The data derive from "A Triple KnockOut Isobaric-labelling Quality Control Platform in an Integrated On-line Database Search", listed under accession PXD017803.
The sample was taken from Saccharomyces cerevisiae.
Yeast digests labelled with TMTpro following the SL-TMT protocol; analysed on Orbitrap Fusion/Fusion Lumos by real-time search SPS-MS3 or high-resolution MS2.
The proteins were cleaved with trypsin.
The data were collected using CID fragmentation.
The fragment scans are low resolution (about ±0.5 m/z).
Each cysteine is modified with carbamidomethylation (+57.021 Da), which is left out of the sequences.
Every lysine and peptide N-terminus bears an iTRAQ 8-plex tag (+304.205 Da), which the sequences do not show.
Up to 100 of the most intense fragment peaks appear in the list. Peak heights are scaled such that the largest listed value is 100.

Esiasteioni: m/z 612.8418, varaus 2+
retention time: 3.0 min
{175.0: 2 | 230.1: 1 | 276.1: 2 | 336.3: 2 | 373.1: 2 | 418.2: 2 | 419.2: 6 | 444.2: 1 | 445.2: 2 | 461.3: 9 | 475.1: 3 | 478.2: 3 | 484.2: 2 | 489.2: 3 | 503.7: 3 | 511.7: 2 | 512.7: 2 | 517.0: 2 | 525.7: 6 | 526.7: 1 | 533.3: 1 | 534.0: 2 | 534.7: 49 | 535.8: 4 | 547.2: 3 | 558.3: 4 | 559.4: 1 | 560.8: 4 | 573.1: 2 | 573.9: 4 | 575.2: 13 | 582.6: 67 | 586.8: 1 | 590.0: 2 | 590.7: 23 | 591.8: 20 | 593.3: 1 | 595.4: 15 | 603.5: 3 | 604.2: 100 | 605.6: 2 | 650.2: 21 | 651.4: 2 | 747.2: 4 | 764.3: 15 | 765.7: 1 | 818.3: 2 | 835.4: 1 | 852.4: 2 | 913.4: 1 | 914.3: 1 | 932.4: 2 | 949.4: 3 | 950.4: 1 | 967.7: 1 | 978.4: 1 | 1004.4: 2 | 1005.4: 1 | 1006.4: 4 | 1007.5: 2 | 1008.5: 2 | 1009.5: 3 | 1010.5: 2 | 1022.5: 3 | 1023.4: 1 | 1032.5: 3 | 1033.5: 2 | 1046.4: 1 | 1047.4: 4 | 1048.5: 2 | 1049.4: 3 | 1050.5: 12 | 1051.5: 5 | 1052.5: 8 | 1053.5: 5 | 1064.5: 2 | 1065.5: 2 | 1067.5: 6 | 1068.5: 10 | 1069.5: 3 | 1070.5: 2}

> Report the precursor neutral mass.
1223.669 Da. Working: subtract the proton mass 1.00728 from the m/z, then multiply by 2.

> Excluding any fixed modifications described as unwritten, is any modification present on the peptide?
Nope.

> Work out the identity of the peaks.
461.3	b1
547.2	a2
558.3	b2-NH3
559.4	b2-NH3 isotope
575.2	b2
604.2	parent-H2O 2+
650.2	y5
651.4	y5 isotope
764.3	y6
818.3	b4-NH3
949.4	b5
950.4	b5 isotope
1022.5	a6
1032.5	b6-H2O
1050.5	b6
1051.5	b6 isotope

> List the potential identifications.
RNPYNTR
Confidence: good, 90%
Other contenders: none